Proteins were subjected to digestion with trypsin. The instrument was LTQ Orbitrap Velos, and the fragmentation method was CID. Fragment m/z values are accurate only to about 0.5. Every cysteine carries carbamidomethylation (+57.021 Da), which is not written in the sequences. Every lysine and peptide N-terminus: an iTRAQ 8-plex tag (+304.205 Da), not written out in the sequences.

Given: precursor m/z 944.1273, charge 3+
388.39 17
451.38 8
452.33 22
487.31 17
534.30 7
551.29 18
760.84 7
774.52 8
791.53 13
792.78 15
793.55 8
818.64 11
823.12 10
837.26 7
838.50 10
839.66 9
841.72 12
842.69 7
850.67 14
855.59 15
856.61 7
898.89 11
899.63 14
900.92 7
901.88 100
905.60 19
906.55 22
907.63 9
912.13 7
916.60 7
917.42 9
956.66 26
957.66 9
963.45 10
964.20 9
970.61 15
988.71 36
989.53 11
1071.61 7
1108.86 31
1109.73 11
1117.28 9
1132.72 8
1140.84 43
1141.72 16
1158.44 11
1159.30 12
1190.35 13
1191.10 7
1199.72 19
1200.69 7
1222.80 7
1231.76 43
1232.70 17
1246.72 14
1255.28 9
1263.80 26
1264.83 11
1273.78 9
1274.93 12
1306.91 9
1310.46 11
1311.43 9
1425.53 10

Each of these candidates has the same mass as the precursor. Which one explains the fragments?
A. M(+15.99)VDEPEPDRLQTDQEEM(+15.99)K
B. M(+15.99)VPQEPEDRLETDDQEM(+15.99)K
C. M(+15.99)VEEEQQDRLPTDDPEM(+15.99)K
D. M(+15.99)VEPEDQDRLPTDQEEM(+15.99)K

B, that is, M(+15.99)VPQEPEDRLETDDQEM(+15.99)K.

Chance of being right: 99%
What each peak is:
1140.84  y16^2
988.71  b14^2
452.33  b1
905.60  b5
551.29  b2
855.59  y4
970.61  y5
1246.72  b8
850.67  y11^2
1190.35  y17^2
823.12  b11^2
963.45  y13^2
838.50  y4-NH3
1117.28  b16^2
451.38  y1
760.84  y16^3
856.61  y4 iso1